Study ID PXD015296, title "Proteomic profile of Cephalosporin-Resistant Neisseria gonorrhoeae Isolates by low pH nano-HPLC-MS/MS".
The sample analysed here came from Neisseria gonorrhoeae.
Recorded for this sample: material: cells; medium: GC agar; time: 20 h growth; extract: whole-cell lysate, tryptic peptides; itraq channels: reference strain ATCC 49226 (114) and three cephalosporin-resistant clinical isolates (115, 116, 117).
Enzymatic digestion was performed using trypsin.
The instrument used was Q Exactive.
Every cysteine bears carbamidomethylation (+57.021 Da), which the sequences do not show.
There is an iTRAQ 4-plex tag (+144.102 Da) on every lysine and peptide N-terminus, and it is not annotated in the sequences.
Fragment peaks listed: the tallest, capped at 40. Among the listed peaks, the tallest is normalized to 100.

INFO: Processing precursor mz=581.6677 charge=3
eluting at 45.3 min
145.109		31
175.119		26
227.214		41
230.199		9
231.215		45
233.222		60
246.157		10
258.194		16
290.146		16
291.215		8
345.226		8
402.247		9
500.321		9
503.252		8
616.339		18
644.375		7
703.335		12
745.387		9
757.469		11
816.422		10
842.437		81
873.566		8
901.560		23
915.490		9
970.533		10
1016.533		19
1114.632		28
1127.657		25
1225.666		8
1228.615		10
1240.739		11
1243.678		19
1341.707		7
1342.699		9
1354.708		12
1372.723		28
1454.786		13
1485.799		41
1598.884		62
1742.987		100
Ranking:
#1 LIEEKPELAQER, 0.99
Calculated mass: 1741.9818 Da; Mass error: -0.3 ppm; Matched intensity: 59%; Backbone bonds with an ion: 9 of 11; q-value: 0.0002; Measured neutral mass: 1741.981 Da
Fragment assignments: whole tag (145.109); y1 (175.119); a1 (230.199); b1 (258.194); int EK (402.247); b3 (500.321); y4 (503.252); y5 (616.339); int IEEK (644.375); y6 (745.387); y7 (842.437); a5 (873.566); b5 (901.560); y8 (1114.632); b7 (1127.657); y9-18 (1225.666); b8 (1240.739); y9 (1243.678); y10-18 (1354.708); y10 (1372.723); y11 (1485.799); precursor (1742.987)